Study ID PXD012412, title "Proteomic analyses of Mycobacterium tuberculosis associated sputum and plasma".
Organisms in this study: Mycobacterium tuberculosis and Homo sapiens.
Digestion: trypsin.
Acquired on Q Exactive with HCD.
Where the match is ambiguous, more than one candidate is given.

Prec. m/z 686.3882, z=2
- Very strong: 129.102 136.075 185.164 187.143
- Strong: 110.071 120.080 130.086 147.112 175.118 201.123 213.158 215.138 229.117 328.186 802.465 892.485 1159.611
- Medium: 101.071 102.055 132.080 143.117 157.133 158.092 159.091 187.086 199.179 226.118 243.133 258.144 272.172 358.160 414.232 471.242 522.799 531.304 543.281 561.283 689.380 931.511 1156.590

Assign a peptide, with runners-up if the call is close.
#1 VLDLELKGDIEK	99%

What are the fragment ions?
* 147.112 = y(1)
* 561.283 = y(5)
* 689.380 = y(6)
* 802.465 = y(7)
* 931.511 = y(8)
* 522.799 = y(9)²⁺
* 1159.611 = y(10)
* 213.158 = b(2)
* 328.186 = b(3)
* 129.102 = y(1)-H2O
* 130.086 = y(1)-NH3
* 258.144 = y(2)-H2O
* 543.281 = y(5)-H2O
* 185.164 = a(2)
* 358.160 = internal DLE
* 414.232 = internal LKGD
* 471.242 = internal LDLE
* 102.055 = imm. E